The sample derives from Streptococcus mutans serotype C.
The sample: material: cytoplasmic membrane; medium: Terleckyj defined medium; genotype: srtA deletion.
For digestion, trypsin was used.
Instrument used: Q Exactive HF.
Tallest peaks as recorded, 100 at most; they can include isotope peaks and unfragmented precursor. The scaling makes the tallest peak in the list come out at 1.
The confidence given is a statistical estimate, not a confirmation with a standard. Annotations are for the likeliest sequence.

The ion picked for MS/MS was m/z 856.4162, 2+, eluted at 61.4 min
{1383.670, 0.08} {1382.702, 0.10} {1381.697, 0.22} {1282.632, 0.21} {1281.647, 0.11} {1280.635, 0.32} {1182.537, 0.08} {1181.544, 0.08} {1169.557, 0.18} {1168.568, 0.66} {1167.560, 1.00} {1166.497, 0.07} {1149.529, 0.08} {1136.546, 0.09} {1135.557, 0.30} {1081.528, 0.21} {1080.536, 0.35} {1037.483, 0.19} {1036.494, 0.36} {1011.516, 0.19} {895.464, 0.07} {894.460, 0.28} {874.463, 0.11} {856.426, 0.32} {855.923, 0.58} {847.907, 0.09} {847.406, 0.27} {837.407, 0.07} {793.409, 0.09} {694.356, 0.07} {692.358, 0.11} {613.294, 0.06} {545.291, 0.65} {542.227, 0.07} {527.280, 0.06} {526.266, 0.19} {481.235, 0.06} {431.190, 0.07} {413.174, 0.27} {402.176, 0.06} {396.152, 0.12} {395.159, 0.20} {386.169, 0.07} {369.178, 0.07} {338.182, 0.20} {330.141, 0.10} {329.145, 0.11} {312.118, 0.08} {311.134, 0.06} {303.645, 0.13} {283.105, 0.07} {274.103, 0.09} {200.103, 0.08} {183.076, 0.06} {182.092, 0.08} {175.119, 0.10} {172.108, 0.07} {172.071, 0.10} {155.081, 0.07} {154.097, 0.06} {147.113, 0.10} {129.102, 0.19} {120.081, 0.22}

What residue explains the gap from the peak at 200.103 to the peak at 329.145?
Between the peaks lies a gap of 129.042, matching glutamate (E), for which the residue mass is 129.043.

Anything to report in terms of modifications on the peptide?
No reportable modification.

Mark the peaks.
147.113: y1 +K
545.291: y5
692.358: y6 +F
793.409: y7 +T
1036.494: y9 +NE
1135.557: y10 +V
1282.632: y11 +F
1383.670: y12 +T
200.103: b2 +QA
329.145: b3 +E
129.102: y1-18
527.280: y5-18
182.092: b2-18
183.076: b2-17
311.134: b3-18
312.118: b3-17
1149.529: b10-18
172.108: a2
847.406: precursor-18(2+)
120.081: F immonium
847.907: precursor-18(2+) iso1

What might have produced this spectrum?
QAETFVNETFPTAEK
Confidence: confident
Probable co-eluting peptide: GSNATISGESLNLEYR [z=2] - y1 175.119, b4 330.141, y2 338.182, b5 431.190, y5 694.356, y7 894.460, y9 1080.536, y10 1167.560, y12 1381.697